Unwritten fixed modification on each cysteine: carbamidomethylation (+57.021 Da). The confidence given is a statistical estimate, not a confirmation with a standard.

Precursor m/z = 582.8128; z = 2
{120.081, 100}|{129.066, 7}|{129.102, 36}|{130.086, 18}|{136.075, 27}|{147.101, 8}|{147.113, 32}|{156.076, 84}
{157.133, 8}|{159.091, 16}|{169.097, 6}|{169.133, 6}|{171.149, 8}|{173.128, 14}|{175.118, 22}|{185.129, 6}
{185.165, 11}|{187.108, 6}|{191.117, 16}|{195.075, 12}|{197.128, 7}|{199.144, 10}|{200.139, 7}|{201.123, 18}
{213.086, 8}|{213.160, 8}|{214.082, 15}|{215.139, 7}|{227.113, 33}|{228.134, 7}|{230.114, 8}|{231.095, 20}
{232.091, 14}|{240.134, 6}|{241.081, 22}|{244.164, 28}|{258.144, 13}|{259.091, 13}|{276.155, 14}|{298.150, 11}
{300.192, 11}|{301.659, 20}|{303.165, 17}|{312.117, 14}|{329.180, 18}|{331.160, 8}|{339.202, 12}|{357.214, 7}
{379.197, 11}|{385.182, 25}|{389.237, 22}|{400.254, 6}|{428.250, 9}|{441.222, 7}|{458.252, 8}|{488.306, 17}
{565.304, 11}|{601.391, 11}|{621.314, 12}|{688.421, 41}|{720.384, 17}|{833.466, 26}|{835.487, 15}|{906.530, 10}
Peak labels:
- y1 +K, 147.113
- y2 +E, 276.155
- y3 +L, 389.237
- y4 +V, 488.306
- y5 +I, 601.391
- y6 +S, 688.421
- y7 +F, 835.487
- y8 +A, 906.530
- b2 +EE, 259.091
- y1-H2O, 129.102
- y1-NH3, 130.086
- y2-H2O, 258.144
- b2-H2O, 241.081
- b3-H2O, 312.117
- a2, 231.095
- int(SIV), 300.192
- imm F, 120.081
Possible peptides:
#1 EEAFSIVLEK 99%
PTMs: none
Precursor mass error: +3.1 ppm
Bond coverage: 8 of 9
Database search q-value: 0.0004
Protein: Mucin-2 (Fcgbpl1, E9PVG8)
Location: 2068-2077
Protein's organism: Mus musculus
Neutral mass: 1163.611 Da
Specificity: one end was not made by the enzyme
Order not shown by the fragments: none

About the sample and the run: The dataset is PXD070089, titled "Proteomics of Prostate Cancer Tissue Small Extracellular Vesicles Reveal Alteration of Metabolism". The sample under study is from Mus musculus. Experimental condition: material: prostate tissue small extracellular vesicles; extract: ultracentrifugation with iodixanol density cushion. Enzyme used for proteolysis: trypsin. Spectra were recorded on Q Exactive HF using HCD fragmentation.